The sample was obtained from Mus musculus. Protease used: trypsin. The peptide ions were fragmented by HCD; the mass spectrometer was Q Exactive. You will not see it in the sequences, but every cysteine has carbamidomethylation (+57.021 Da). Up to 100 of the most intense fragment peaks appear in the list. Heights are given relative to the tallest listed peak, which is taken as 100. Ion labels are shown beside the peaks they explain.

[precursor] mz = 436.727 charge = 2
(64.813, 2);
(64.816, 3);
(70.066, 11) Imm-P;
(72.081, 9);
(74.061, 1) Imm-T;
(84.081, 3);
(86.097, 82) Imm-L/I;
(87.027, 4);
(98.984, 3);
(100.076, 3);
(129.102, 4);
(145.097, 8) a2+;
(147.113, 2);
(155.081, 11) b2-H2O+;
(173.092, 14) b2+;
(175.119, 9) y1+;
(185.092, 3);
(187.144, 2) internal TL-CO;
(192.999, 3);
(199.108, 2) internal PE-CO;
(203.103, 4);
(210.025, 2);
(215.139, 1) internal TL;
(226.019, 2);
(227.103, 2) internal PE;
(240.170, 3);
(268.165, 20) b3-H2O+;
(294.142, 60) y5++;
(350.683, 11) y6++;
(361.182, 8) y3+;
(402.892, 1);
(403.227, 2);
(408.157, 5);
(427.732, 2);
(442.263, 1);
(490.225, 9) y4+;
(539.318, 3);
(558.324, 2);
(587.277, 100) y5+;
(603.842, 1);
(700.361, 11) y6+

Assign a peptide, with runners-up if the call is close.
ATLPEADR (confidence 0.99)